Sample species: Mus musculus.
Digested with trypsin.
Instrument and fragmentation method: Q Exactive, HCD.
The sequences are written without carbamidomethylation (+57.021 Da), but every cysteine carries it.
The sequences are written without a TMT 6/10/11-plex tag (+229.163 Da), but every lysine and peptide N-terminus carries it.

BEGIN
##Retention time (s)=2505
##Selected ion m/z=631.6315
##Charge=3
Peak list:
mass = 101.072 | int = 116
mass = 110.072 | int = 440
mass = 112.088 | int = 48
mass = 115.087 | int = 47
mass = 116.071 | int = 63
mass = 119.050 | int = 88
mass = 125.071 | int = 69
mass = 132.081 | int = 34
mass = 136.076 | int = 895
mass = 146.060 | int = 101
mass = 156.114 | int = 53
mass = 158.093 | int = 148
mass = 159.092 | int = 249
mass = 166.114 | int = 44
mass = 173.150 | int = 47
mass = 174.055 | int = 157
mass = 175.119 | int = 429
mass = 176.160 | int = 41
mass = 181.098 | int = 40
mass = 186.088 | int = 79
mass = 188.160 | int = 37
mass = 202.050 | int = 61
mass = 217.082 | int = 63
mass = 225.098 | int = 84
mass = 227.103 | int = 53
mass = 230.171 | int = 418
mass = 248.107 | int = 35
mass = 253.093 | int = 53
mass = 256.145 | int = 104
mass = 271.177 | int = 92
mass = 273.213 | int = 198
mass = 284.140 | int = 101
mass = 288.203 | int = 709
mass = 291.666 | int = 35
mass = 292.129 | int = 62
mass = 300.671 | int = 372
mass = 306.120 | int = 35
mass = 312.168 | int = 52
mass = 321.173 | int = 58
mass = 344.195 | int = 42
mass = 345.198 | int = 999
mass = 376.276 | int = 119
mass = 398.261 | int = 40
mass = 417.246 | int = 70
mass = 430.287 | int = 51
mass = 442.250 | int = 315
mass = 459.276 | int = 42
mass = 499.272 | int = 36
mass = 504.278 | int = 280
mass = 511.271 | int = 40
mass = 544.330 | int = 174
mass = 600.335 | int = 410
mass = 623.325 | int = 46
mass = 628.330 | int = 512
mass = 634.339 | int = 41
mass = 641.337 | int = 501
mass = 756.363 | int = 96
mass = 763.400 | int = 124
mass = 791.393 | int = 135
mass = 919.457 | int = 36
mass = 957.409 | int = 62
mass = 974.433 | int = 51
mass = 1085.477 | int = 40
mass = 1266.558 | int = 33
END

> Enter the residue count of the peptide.
It contains 12 residues.

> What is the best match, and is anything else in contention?
DPWYQW(diox)DHSELR
Confidence: highly likely

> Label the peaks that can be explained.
[(175.12, "y1"), (288.20, "y2"), (417.25, "y3"), (504.28, "y4"), (641.34, "y5"), (321.17, "y5++"), (756.36, "y6"), (974.43, "y7"), (345.20, "b1"), (442.25, "b2"), (628.33, "b3"), (791.39, "b4"), (919.46, "b5"), (158.09, "y1-NH3"), (271.18, "y2-NH3"), (623.33, "y5-H2O"), (312.17, "y5-H2O++"), (957.41, "y7-NH3"), (600.34, "a3"), (763.40, "a4"), (217.08, "internal-SE"), (225.10, "internal-HS"), (253.09, "internal-DH"), (256.15, "internal-PW-CO"), (284.14, "internal-PW"), (292.13, "internal-YQ"), (101.07, "Q immonium"), (110.07, "H immonium"), (112.09, "R-NH3 immonium"), (136.08, "Y immonium"), (159.09, "W immonium"), (230.17, "whole tag")]

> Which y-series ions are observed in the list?
y1, y2, y3, y4, y5, y6 and y7.

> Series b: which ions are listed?
b1, b2, b3, b4 and b5.

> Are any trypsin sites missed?
None.